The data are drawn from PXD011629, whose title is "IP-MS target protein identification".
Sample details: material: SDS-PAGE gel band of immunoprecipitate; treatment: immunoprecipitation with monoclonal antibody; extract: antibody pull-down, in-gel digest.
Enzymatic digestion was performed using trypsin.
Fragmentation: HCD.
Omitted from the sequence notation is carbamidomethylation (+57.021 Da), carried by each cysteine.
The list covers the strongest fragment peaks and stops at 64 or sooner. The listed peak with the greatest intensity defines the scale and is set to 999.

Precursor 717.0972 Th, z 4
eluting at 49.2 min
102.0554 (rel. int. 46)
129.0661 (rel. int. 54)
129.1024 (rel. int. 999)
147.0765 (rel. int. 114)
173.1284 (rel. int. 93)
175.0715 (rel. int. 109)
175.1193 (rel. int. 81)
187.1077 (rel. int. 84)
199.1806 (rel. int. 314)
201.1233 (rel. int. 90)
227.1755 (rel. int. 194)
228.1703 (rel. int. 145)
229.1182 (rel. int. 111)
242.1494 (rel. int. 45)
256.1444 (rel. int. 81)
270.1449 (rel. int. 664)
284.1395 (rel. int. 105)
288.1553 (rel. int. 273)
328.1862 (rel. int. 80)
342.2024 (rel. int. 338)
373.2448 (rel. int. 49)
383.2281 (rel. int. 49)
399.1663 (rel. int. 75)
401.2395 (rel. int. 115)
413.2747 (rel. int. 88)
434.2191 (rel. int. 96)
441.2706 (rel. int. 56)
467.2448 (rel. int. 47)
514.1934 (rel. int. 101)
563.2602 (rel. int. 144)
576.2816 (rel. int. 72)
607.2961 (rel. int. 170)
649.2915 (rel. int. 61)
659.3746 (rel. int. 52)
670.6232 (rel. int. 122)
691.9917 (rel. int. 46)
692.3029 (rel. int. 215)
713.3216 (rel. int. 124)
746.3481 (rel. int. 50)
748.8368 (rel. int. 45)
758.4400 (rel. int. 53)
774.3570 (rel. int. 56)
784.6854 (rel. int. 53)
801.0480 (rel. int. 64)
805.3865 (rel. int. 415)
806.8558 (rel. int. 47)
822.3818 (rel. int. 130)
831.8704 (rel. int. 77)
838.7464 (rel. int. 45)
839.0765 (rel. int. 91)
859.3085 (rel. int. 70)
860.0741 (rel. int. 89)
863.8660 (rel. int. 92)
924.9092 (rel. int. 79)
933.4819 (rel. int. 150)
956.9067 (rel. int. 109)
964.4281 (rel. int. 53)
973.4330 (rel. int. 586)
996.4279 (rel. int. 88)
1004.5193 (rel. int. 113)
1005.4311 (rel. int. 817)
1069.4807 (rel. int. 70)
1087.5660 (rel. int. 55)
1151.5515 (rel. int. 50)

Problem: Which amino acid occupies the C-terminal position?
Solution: Arginine (R)

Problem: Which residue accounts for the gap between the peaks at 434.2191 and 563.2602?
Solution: The spacing of 129.0411 matches glutamate (E), whose residue mass is 129.0426.

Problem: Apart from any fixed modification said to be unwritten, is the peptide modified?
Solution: Yes. Present: oxidation on M16.

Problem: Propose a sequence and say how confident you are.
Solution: SSILLDVKPWDDETDM(+15.99)AKLEECVR
Match confidence: probable
Could also be: none

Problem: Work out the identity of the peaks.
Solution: imm E 102.0554, a2 147.0765, int(SI-CO) 173.1284, b2 175.0715, y1 175.1193, int(IL-CO) 199.1806, int(SI) 201.1233, int(IL) 227.1755, int(VK) 228.1703, int(LD) 229.1182, int(PW-CO) 256.1444, b3-H2O 270.1449, int(PW) 284.1395, b3 288.1553, int(LDV) 328.1862, int(LLD) 342.2024, a4 373.2448, b4-H2O 383.2281, int(PWD) 399.1663, b4 401.2395, y3 434.2191, int(LLDV) 441.2706, y7(2+) 467.2448, int(PWDD) 514.1934, y4 563.2602, y9(2+) 576.2816, y16(3+) 670.6232, y5 692.3029, y17(3+) 713.3216, y18(3+) 746.3481, y12(2+) 748.8368, y19(3+) 784.6854, y6 805.3865, y20(3+) 822.3818, y14-CH4SO(2+) 831.8704, y21(3+) 860.0741, y14(2+) 863.8660, y15-CH4SO(2+) 924.9092, y7 933.4819, y15(2+) 956.9067, y16-CH4SO(2+) 973.4330, y16-H2O(2+) 996.4279, y8 1004.5193, y16(2+) 1005.4311, y17(2+) 1069.4807, y9 1151.5515

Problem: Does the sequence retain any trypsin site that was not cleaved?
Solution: 1; cleavage was missed after K18.